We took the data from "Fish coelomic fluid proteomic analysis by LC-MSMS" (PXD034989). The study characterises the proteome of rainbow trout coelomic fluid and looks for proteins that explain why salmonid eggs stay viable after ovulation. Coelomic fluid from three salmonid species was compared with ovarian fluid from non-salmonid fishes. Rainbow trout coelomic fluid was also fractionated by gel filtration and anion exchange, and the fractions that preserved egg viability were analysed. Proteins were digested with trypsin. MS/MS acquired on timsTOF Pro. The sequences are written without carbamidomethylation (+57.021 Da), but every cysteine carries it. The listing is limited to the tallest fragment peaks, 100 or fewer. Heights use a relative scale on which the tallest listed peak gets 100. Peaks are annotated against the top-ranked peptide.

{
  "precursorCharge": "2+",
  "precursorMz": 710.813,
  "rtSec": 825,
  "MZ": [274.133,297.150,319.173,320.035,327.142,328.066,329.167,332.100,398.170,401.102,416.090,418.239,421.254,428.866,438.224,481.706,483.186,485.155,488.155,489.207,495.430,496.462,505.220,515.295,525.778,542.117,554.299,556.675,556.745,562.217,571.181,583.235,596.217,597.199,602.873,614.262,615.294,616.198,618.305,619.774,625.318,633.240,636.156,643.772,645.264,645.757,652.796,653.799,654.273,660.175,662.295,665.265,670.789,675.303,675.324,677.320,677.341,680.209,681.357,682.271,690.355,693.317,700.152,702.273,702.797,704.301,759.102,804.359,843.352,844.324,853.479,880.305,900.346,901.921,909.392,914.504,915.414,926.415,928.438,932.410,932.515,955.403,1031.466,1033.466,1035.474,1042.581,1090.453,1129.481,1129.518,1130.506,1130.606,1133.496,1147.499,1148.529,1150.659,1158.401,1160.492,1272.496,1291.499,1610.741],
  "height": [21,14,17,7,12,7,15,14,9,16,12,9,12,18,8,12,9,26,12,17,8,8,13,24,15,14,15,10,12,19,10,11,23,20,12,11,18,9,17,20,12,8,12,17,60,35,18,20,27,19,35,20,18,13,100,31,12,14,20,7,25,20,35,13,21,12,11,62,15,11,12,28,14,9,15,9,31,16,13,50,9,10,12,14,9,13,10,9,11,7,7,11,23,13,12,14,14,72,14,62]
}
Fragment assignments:
ion	m/z
y3 +GSR	319.173
y4 +V	418.239
y5 +P	515.295
y6 +C	675.324
y7 +E	804.359
y8 +Q	932.410
y9 +T	1033.466
y10 +N	1147.499
y11^2+ +C	654.273
b4	489.207
y8-NH3	915.414
y10-H2O	1129.518
y10-NH3	1130.506
y11-H2O^2+	645.264
y11-NH3^2+	645.757
Candidates: {"LCNTQECPVGSR": 0.90}
Mods: only the fixed ones; Chemical formula: C55H93N19O21S2; Monoisotopic mass: 1419.6235 Da; Matched intensity: 27%; Bond coverage: 9 of 11; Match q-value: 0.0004; Measured neutral mass: 1419.611 Da; Residues the ladder does not order: G10-R12